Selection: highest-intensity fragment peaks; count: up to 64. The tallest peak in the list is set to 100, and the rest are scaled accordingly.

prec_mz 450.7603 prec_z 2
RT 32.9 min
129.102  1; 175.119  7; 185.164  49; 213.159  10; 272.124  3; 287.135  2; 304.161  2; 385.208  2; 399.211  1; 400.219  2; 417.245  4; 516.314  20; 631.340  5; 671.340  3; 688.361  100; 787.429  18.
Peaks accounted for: y1 (175.119); a2 (185.164); b2 (213.159); int VGD (272.124); y2-NH3 (287.135); y2 (304.161); b4 (385.208); y3-NH3 (400.219); y3 (417.245); y4 (516.314); y5 (631.340); y6-NH3 (671.340); y6 (688.361); y7 (787.429)
Candidates:
1. LVGDVIQ[+0.9840]R 99%
Chemical formula: C39H69N11O13; Theoretical neutral mass: 899.5076 Da; Intensity explained: 99%; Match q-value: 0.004; Species: Homo sapiens; Order not shown by the fragments: none

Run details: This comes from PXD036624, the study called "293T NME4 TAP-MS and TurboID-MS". The analysed material came from Homo sapiens. Conditions of this sample: strain: HEK293T; material: cells; treatment: bait: NME4. The proteins had been digested by trypsin. Which instrument and fragmentation? Q Exactive HF and HCD.